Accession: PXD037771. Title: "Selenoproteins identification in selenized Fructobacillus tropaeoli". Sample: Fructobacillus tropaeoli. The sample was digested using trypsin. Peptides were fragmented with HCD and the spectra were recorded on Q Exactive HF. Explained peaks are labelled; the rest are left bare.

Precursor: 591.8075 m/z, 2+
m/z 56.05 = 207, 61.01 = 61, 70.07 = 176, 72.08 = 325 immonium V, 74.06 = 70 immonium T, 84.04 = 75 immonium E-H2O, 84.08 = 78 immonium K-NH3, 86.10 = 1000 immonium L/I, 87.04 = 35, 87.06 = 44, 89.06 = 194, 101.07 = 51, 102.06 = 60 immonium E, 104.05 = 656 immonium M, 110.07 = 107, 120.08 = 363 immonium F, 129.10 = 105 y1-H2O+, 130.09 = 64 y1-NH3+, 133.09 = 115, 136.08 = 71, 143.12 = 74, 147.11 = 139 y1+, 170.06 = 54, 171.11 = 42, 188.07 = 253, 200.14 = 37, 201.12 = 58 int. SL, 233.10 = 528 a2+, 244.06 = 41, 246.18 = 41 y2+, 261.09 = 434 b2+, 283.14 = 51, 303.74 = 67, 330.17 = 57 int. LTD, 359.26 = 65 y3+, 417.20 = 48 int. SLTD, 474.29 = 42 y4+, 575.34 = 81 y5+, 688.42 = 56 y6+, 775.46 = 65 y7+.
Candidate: MEFSLTDLVK
Confidence: very strong
Modified residues: none; Elemental formula: C53H87N11O17S; Monoisotopic mass: 1181.6002 Da; Share of listed intensity explained: 72%; Bonds covered: 8 of 9; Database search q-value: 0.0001; Source protein: Capsular polysaccharide biosynthesis protein YveK (YveK) (R53137_KAKDMLNK_00472, A0ABM9MQW3); Protein's organism: Fructobacillus tropaeoli; Observed mass: 1181.600 Da; Order not fixed by the main ion series: M1-E2